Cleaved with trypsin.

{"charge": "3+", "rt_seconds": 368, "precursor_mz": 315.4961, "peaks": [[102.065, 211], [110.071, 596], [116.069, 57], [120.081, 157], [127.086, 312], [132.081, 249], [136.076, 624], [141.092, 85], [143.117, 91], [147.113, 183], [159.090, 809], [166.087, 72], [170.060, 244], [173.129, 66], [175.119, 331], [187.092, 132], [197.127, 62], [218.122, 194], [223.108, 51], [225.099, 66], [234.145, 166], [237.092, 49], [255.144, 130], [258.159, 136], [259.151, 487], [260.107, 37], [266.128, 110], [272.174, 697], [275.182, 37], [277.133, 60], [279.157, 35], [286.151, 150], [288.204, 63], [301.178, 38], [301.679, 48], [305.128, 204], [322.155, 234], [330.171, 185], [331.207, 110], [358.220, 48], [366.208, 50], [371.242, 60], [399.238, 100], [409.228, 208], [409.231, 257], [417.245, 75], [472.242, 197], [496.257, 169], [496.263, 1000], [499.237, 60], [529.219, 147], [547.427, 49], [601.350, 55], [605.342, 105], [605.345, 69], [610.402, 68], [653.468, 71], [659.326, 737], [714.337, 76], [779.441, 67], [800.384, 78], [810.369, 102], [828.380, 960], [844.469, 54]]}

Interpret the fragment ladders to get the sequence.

The 3+ precursor at m/z 315.4961 corresponds to a neutral mass of 943.466 Da.

y series, read from the C-terminus, starting from water plus a proton (19.018):
y1 175.119: +156.101 = R
y2 272.174: +97.055 = P
y3 409.231: +137.057 = H
y4 496.263: +87.032 = S
y5 659.326: +163.063 = Y
Last y ion to MH+: 285.15 = possibly E + R, or V + W

Combined: <285.15>YSHPR. These steps give only the mass of each gap.

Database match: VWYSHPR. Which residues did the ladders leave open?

VW weighs 285.148, for the gap of 285.15.
Whole peptide: calculated 943.466 Da, measured 943.466.

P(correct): 0.99
Peak identities:
- y1, 175.119
- y2, 272.174
- y3, 409.231
- y4, 496.263
- y5, 659.326
- y2-NH3, 255.144
- y6-NH3, 828.380
- a2, 258.159
- internal SH, 225.099
- imm(H), 110.071
- imm(Y), 136.076
- imm(W), 159.090